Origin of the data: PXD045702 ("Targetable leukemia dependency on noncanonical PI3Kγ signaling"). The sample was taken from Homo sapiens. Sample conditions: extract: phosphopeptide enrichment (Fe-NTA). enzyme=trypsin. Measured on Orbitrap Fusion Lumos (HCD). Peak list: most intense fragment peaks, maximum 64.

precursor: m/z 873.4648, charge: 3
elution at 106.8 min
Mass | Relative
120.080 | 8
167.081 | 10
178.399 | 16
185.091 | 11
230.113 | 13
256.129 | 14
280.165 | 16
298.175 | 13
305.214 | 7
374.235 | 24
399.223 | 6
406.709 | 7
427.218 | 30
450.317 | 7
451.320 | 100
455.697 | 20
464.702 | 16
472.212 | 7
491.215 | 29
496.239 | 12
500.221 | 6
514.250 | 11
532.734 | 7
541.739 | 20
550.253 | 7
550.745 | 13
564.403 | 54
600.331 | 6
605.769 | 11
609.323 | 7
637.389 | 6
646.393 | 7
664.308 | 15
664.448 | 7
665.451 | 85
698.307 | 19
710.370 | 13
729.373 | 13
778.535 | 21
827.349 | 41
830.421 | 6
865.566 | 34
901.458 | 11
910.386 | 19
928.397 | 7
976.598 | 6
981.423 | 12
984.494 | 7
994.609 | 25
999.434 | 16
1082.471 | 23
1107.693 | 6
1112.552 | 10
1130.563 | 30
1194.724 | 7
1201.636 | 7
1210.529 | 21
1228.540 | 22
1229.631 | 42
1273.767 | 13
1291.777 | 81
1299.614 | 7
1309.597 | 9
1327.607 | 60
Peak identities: 451.320 is y1 +K(+304.21) | 564.403 is y2 +L | 665.451 is y3 +T | 778.535 is y4 +L | 865.566 is y5 +S | 994.609 is y6 +E | 1107.693 is y7 +L | 1194.724 is y8 +S | 1291.777 is y9 +P | 646.393 is y9^2+ | 472.212 is b1 +(+304.21)-S(+79.97) | 698.307 is b3 +PE | 827.349 is b4 +E | 928.397 is b5 +T | 999.434 is b6 +A | 1228.540 is b8 +TQ | 1327.607 is b9 +V | 976.598 is y6-H2O | 1273.767 is y9-H2O | 637.389 is y9-H2O^2+ | 600.331 is b3-H3PO4 | 729.373 is b4-H3PO4 | 830.421 is b5-H3PO4 | 910.386 is b5-H2O | 901.458 is b6-H3PO4 | 981.423 is b6-H2O | 1082.471 is b7-H2O | 1130.563 is b8-H3PO4 | 1210.529 is b8-H2O | 1229.631 is b9-H3PO4 | 1309.597 is b9-H2O | 1299.614 is a9 | 167.081 is int. PS-H2O | 185.091 is int. PS | 230.113 is int. TQ | 280.165 is int. PSL-H2O | 298.175 is int. PSL | 427.218 is int. PSLE | 514.250 is int. PSLES | 305.214 is cleaved tag
Top hit: (+304.21)-S(+79.97)PEETATQVPSLESLTLK(+304.21) - 0.99
Formula: C99[13C]14H191N22[15N]4O41P | Calculated mass: 2617.3749 Da | Precursor mass error: -0.9 ppm | Matched intensity: 76% | Cleavages seen: 15 of 17 | Source protein: Chromodomain-helicase-DNA-binding protein 8 (CHD8, Q9HCK8) | Neutral mass: 2617.373 Da | Residues whose order the peaks leave open: P2-E3, T7-Q8